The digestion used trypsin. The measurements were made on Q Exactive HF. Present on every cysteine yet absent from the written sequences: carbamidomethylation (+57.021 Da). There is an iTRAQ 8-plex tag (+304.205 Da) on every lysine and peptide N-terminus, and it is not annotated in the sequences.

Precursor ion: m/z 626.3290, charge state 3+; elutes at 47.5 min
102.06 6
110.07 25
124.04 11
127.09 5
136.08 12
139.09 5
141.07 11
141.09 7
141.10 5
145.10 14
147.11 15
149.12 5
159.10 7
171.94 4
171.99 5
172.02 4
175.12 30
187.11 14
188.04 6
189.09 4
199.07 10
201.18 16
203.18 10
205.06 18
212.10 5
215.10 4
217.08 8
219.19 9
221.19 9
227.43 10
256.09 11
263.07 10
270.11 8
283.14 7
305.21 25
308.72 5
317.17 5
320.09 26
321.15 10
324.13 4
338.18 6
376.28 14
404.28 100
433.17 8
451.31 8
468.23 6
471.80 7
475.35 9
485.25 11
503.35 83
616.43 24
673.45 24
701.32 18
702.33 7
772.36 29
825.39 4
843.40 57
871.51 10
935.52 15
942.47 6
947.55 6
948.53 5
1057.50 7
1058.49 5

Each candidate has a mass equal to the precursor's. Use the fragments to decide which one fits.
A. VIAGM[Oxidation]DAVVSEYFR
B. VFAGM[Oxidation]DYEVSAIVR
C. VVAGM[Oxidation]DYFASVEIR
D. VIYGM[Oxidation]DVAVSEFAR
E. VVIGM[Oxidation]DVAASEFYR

E: VVIGM[Oxidation]DVAASEFYR. b and y ion matches: 4 for A, 2 for B, 3 for C, 2 for D and 13 for E.

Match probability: 0.99
Peak annotations:
mz,ion
404.28,b1
503.35,b2
843.40,y7
175.12,y1
772.36,y6
320.09,int GM[Oxidation]D
673.45,b4
616.43,b3
701.32,y5
205.06,int GM[Oxidation]
935.52,b6
187.11,int DV-CO
376.28,a1
136.08,immonium Y
485.25,y3
871.51,b6-CH4SO
321.15,y2-NH3
263.07,int M[Oxidation]D
199.07,int SE-H2O
475.35,a2
217.08,int SE
433.17,int IGM[Oxidation]D
1057.50,y9
468.23,y3-NH3
338.18,y2
942.47,y8
102.06,immonium E
825.39,y7-H2O
215.10,int DV
189.09,int SE-CO